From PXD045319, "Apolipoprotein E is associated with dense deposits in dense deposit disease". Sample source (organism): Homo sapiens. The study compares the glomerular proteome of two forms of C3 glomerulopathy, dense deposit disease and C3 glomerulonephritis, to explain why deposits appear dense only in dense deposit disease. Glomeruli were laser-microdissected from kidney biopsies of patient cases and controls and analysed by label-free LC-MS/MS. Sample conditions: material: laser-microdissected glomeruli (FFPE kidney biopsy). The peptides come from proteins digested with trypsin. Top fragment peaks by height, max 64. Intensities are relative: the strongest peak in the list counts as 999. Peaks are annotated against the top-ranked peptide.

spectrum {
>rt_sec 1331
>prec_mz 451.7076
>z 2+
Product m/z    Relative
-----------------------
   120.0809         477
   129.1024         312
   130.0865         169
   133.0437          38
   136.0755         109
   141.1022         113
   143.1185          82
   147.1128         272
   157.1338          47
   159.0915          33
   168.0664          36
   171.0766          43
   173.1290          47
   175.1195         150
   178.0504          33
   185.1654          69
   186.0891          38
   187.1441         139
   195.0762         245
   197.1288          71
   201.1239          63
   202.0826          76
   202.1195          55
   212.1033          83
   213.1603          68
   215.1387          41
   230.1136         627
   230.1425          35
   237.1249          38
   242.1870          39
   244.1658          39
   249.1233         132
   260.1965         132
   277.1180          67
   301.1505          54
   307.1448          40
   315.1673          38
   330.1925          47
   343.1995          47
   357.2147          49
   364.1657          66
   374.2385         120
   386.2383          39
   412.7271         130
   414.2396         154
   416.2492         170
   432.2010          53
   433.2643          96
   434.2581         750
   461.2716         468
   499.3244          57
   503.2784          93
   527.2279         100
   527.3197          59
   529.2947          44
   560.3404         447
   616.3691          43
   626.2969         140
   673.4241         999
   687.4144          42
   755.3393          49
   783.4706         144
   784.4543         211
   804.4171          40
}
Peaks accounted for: 120.08 = F immonium, 129.10 = y1-H2O+, 130.09 = y1-NH3+, 133.04 = C(cam) immonium, 136.08 = Y immonium, 147.11 = y1+, 249.12 = a2+, 277.12 = b2+, 307.14 = y2+, 364.17 = y3+, 527.23 = y4+, 626.30 = y5+, 755.34 = y6+
First choice: FEVYGC(cam)K
Confidence: very strong, 99%
Molecular formula: C41H59N9O12S
Calculated mass: 901.4004 Da
Precursor error: +0.3 ppm
Bonds covered: 6 of 6
From protein: Neuropilin-1 (NRP1, O14786)
Protein's organism: Homo sapiens
Observed mass: 901.401 Da
Order not shown by the fragments: none